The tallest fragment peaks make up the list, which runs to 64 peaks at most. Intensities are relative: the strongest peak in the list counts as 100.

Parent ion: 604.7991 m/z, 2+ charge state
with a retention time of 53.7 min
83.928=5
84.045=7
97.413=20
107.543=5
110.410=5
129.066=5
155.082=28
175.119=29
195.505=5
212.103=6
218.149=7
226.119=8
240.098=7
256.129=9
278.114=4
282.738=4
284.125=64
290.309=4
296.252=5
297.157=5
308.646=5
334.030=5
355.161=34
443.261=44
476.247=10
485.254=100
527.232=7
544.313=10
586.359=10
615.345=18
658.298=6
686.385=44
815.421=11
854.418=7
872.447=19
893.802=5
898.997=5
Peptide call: [Gln->pyro-Glu]-QQPGEAATPQAK (high)
Modifications: cyclisation to pyroglutamate on the N-terminus | Precursor mass error: +0.3 ppm | Species: Homo sapiens | Neutral mass: 1207.584 Da | Residues the ladder does not order: Q1-Q2, P9-Q10, A11-K12
Explained peaks: a1 84.045, PG internal 155.082, a2 212.103, y2 218.149, QP internal 226.119, b2 240.098, PGE internal 284.125, PQA internal 297.157, PGEA internal 355.161, y4 443.261, y10-H2O(2+) 476.247, y10(2+) 485.254, y5 544.313, y6 615.345, y7 686.385, y8 815.421, y9 872.447

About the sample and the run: Source organism: Homo sapiens. The sample: material: cord blood-derived erythroid cells; fraction: SCX fraction 1; method: Q Exactive, label-free. Peptides were generated by digestion with trypsin. Fragmentation was done with HCD.